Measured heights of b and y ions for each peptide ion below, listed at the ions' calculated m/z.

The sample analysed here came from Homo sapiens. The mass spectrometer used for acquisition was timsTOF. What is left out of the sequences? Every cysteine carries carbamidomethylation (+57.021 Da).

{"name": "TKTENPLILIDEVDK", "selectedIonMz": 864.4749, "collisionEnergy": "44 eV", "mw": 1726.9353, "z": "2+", "data": {"230.150": [416, "b2+"],"262.140": [344, "y2+"],"331.198": [710, "b3+"],"361.208": [412, "y3+"],"460.240": [290, "b4+"],"490.251": [104, "y4+"],"574.283": [625, "b5+"],"605.278": [222, "y5+"],"671.336": [41, "b6+"],"718.362": [281, "y6+"],"784.420": [249, "b7+"],"831.446": [1000, "y7+"],"897.504": [312, "b8+"],"944.530": [317, "y8+"],"1010.588": [344, "b9+"],"1154.667": [208, "y10+"],"1268.710": [127, "y11+"],"1367.742": [208, "b12+"],"1397.752": [371, "y12+"],"1466.810": [50, "b13+"],"1498.800": [100, "y13+"],"1581.837": [167, "b14+"]}}

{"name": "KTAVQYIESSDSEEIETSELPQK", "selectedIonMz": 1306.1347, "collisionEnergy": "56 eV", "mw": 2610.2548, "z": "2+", "data": {"372.224": [561, "y3+"],"400.255": [1000, "b4+"],"485.308": [259, "y4+"],"614.351": [655, "y5+"],"701.383": [209, "y6+"],"804.461": [640, "b7+"],"1309.627": [237, "b12+"]}}

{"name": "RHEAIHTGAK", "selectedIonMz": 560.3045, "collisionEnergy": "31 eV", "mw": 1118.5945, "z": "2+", "data": {"275.171": [1000, "y3+"],"376.219": [863, "y4+"],"494.247": [579, "b4+"],"513.278": [748, "y5+"],"607.331": [442, "b5+"],"697.399": [568, "y7+"],"744.390": [705, "b6+"],"826.442": [769, "y8+"],"845.438": [568, "b7+"],"902.459": [316, "b8+"],"973.496": [442, "b9+"]}}